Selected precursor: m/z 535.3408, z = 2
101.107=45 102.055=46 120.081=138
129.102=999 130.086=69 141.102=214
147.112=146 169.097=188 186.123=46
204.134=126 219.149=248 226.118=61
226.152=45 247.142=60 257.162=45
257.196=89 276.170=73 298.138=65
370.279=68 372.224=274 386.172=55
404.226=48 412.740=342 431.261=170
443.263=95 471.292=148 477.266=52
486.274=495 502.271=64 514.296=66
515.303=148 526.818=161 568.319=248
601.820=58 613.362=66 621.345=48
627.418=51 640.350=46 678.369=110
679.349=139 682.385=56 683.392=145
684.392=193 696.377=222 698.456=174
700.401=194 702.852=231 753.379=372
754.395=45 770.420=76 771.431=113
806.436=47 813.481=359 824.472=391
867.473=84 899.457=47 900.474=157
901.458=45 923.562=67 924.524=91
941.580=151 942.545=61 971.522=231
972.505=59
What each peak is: 101.107 is a_1, 129.102 is y_1-H2O, 130.086 is y_1-NH3, 147.112 is y_1, 257.162 is y_2-H2O, 257.196 is b_2, 370.279 is b_3, 372.224 is y_3, 443.263 is y_4, 471.292 is y_9++, 526.818 is p-NH3++, 613.362 is y_6, 627.418 is b_6, 682.385 is y_7-H2O, 698.456 is b_7, 700.401 is y_7, 813.481 is y_8, 923.562 is b_9, 941.580 is y_9
Best hit: KKLSGIAPQK, probability 99%
Modified residues: none
Molecular formula: C48H88N14O13
Error: +1.4 ppm
Explained intensity: 35%
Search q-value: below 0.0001
Species: Akkermansia muciniphila
Measured neutral mass: 1068.667 Da
Stretches of unproven order: G5-I6, P8-Q9

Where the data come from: Derived from Akkermansia muciniphila ATCC BAA-835. Experimental condition: strain: MucT (ATCC BAA-835); material: cells; medium: basal medium; treatment: vehicle control; time: 21 h. The digest was prepared with trypsin. Instrument: Orbitrap Exploris 480, HCD.